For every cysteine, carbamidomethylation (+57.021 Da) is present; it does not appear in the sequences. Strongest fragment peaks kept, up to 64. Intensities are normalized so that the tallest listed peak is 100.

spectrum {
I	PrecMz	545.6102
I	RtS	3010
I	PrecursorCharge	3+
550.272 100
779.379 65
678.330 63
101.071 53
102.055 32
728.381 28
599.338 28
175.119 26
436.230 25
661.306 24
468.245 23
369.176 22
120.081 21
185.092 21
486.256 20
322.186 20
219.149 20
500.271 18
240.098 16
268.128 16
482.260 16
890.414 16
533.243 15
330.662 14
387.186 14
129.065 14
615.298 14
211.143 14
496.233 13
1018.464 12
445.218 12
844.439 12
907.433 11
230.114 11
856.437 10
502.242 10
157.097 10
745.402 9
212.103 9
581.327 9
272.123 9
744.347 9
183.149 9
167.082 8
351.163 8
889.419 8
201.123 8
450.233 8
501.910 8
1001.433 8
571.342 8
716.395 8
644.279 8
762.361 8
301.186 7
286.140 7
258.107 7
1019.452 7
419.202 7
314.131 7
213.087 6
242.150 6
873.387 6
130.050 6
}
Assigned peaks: 175.119 (y1 +R); 322.186 (y2 +F); 436.230 (y3 +N); 550.272 (y4 +N); 678.330 (y5 +Q); 779.379 (y6 +T); 907.433 (y7 +Q); 211.143 (b2 +IP); 500.271 (b5 +STT); 599.338 (b6 +V); 728.381 (b7 +E); 856.437 (b8 +Q); 419.202 (y3-NH3); 533.243 (y4-NH3); 661.306 (y5-NH3); 889.419 (y7-H2O); 890.414 (y7-NH3); 445.218 (y7-H2O++); 1018.464 (y8-H2O); 1019.452 (y8-NH3); 482.260 (b5-H2O); 581.327 (b6-H2O); 183.149 (a2); 571.342 (a6); 157.097 (internal PS-CO); 167.082 (internal PS-H2O); 185.092 (internal PS); 201.123 (internal TV); 212.103 (internal QT-H2O); 230.114 (internal QT); 240.098 (internal EQ-H2O); 258.107 (internal EQ); 268.128 (internal PST-H2O); 286.140 (internal PST); 387.186 (internal PSTT); 486.256 (internal PSTTV); 615.298 (internal PSTTVE); 101.071 (imm. Q); 102.055 (imm. E); 120.081 (imm. F)
ID: IPSTTVEQTQNNFR - 99%
Modifications: none
Backbone bonds with an ion: 10 of 13
Source protein: glutamate synthase (ferredoxin) (AXG93_3217s1470, A0A176VWF3)
Residues: 822-835
Species: Marchantia polymorpha

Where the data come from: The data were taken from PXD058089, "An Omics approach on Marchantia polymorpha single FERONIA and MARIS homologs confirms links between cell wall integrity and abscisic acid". Biological source: Marchantia polymorpha. The sample: run type: fraction series; material: thallus with rhizoids; pooled conditions: Tak-1, Tak-2, Mpfer-1, Mpmri-1; extract: strong cation exchange fractionation; fraction: SCX fraction 5. Cleaved with trypsin. Peptides were fragmented with HCD and the spectra were recorded on Q Exactive Plus.